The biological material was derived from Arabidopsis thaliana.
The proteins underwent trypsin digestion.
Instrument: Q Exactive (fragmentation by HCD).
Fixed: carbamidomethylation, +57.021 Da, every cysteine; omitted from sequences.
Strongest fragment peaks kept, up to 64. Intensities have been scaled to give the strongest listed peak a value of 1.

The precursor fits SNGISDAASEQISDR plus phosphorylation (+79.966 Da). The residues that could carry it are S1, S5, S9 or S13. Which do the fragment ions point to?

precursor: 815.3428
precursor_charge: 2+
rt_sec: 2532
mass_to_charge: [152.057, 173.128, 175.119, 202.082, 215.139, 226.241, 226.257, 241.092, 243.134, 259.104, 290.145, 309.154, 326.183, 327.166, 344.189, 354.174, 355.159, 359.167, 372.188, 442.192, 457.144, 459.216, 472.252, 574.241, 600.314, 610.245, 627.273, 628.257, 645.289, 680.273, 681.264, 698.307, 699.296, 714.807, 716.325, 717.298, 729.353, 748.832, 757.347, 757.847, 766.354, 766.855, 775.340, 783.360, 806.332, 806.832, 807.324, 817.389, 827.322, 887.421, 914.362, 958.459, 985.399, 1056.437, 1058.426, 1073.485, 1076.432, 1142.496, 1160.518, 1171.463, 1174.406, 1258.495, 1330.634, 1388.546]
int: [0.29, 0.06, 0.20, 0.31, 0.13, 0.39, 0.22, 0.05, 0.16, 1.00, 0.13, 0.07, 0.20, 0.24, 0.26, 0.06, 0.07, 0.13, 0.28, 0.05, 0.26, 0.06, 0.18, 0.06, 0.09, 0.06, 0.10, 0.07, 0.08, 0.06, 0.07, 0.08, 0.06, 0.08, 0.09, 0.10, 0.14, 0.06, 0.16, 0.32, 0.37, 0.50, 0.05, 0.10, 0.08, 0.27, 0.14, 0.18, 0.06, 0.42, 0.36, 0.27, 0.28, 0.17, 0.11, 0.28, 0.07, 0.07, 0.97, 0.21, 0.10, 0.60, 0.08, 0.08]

The residue carrying it is S13: SNGISDAASEQIS[Phospho]DR. The assignment to S13 agrees with y3 at 457.144 and y6 at 827.322, while the assignment to S9 does not. Judged by y3 at 457.144, y7 at 914.362 and y8 at 985.399, the fit is to S13 and not to S5. Evidence: b3 at 259.104, y7 at 914.362 and y11 at 1258.495. Fits S13. Does not fit S1.

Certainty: very strong
Peak identities:
y1: 175.119
y2: 290.145
y3: 457.144
y6: 827.322
y7: 914.362
y8: 985.399
y9: 1056.437
y10: 1171.463
y11: 1258.495
y13(2+): 714.807
b2: 202.082
b3: 259.104
b4: 372.188
b5: 459.216
b6: 574.241
b7: 645.289
b8: 716.325
y3-H3PO4: 359.167
y4-H3PO4: 472.252
y5-H3PO4: 600.314
y5-H2O: 680.273
y5-NH3: 681.264
y6-H3PO4: 729.353
y8-H3PO4: 887.421
y9-H3PO4: 958.459
y10-H3PO4: 1073.485
y11-H3PO4: 1160.518
y13-H3PO4: 1330.634
b3-H2O: 241.092
b4-H2O: 354.174
b4-NH3: 355.159
b5-NH3: 442.192
b7-H2O: 627.273
b7-NH3: 628.257
b8-H2O: 698.307
b8-NH3: 699.296
parent-H3PO4(2+): 766.354
parent-H2O(2+): 806.332
parent-NH3(2+): 806.832
parent-H3PO4(2+)+i: 766.855